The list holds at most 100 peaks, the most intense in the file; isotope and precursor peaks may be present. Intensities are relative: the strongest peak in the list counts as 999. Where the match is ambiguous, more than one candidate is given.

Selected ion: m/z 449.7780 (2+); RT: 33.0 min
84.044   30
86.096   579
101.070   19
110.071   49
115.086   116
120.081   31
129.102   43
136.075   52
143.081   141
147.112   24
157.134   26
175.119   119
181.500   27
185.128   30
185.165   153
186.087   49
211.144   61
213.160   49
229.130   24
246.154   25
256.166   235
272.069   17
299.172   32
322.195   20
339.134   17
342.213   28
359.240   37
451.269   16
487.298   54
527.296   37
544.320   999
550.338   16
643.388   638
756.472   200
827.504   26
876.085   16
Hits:
1. AALVGQIAR [confident]
Elemental formula: C39H71N13O11; Calculated mass: 897.5396 Da; Mass error: +2.1 ppm; Matched intensity: 91%; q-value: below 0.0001; From protein: RNA methyltransferase (TGME49_285950, S8F8I2); Organism: Toxoplasma gondii; Order not shown by the fragments: none
Marked peaks:
imm(Q-NH3): 84.04
imm(L/I): 86.10
imm(Q): 101.07
a2: 115.09
b2: 143.08
internal AL-CO: 157.13
y1: 175.12
internal AL: 185.13
internal LV-CO: 185.17
internal GQ: 186.09
internal LV: 213.16
y2-NH3: 229.13
y2: 246.15
b3: 256.17
internal GQI: 299.17
y6^2: 322.20
y3-NH3: 342.21
y3: 359.24
y4: 487.30
y5-NH3: 527.30
y5: 544.32
y6: 643.39
y7: 756.47
y8: 827.50

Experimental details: The sample material stems from Toxoplasma gondii ME49. The protease used was trypsin. MS used: Orbitrap Eclipse.